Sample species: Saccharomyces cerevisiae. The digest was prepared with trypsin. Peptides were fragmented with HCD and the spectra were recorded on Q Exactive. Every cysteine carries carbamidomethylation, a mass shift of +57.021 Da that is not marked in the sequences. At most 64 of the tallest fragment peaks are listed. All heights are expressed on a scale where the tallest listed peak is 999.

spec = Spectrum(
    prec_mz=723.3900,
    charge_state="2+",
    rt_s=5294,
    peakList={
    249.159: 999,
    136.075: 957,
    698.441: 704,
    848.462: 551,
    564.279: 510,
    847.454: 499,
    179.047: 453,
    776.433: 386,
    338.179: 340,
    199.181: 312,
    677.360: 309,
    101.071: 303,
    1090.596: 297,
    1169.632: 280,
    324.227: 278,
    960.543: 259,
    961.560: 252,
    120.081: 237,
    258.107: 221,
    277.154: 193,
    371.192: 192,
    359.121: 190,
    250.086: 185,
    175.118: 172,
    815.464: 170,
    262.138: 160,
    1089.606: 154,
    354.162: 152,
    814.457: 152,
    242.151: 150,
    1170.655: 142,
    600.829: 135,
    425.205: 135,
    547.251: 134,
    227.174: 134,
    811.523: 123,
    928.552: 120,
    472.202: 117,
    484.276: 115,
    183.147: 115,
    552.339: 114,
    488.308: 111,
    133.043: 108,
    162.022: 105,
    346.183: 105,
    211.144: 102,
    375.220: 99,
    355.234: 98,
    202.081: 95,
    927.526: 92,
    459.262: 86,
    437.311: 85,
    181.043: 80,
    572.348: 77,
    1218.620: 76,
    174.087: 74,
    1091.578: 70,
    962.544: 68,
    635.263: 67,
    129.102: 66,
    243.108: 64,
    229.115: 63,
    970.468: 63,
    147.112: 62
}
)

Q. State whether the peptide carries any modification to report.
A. No, there is none to report.

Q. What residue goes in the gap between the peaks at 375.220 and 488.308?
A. Observed 113.088, residue mass 113.084, matched to leucine or isoleucine (L/I).

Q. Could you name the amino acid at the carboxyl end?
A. Lysine [K].

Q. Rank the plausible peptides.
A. YIDDQIPILIDK
Probability: 0.90

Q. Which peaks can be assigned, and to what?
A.
* 147.112 = y1
* 262.138 = y2
* 375.220 = y3
* 488.308 = y4
* 698.441 = y6
* 811.523 = y7
* 1169.632 = y10
* 277.154 = b2
* 635.263 = b5
* 129.102 = y1-H2O
* 249.159 = a2
* 324.227 = int. IPI
* 437.311 = int. IPIL
* 472.202 = int. IDDQ
* 552.339 = int. PILID
* 101.071 = imm(Q)
* 136.075 = imm(Y)